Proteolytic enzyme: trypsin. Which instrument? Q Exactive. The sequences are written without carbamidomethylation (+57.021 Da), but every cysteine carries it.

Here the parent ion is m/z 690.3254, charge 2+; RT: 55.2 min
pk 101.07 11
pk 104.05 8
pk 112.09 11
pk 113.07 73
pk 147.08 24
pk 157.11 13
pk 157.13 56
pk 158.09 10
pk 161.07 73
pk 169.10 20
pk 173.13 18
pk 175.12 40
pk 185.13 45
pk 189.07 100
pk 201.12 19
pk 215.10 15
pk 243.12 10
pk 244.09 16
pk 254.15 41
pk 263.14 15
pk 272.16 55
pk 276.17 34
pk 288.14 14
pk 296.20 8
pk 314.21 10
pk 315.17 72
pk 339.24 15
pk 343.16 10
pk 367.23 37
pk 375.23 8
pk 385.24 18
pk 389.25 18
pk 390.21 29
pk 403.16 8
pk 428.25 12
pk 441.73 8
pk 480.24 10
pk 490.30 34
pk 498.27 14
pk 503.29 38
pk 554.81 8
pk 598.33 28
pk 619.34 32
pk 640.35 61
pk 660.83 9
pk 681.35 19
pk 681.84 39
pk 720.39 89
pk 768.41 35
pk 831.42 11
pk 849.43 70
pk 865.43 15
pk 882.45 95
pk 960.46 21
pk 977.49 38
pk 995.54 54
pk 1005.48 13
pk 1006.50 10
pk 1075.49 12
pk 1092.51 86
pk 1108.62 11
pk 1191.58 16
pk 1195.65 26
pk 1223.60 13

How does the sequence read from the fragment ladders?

With m/z 690.3254 and charge 2+, the precursor has a neutral mass of 1378.636 Da.

y ladder from the C-terminus, baseline water + proton = 19.018:
y1 175.12: +156.10 = R
y2 276.17: +101.05 = T
y3 389.25: +113.08 = L/I
y4 490.30: +101.05 = T
y5 619.34: +129.04 = E
y6 720.39: +101.05 = T
y7 849.43: +129.04 = E
y8 977.49: +128.06 = Q
y9 1092.51: +115.02 = D
y10 1191.58: +99.07 = V
Difference between MH+ and the last y ion: 188.06 = a gap consistent with G + M, or S + T

b series (read from the N-terminus; start 1.007, a proton):
b2 189.07: +188.06 = a gap consistent with G + M, or S + T
b3 288.14: +99.07 = V
b4 403.16: +115.02 = D

Combined: [188.06 Da]VDQETETLTR. These steps give only the mass of each gap. L = Leu or Ile.

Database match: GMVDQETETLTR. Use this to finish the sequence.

GM weighs 188.062, for the gap of 188.06.
The whole peptide comes to 1378.640 Da, against 1378.636 measured.

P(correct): 0.99
Fragment assignments:
101.07 → Q immonium
104.05 → M immonium
112.09 → R-NH3 immonium
157.11 → y1-H2O
158.09 → y1-NH3
161.07 → a2
175.12 → y1
189.07 → b2
276.17 → y2
288.14 → b3
343.16 → int VDQ
389.25 → y3
403.16 → b4
480.24 → y8-H2O^2
490.30 → y4
619.34 → y5
720.39 → y6
831.42 → y7-H2O
849.43 → y7
960.46 → y8-NH3
977.49 → y8
1075.49 → y9-NH3
1092.51 → y9
1191.58 → y10
Further peaks fit a co-eluting peptide: ALSLLNQHLNTR/2 at m/z 690.39, with b2 185.13, b3 272.16, b4 385.24, y3 390.21, y4 503.29, y5 640.35, y6 768.41, y7 882.45, y8 995.54, y9 1108.62, y10 1195.65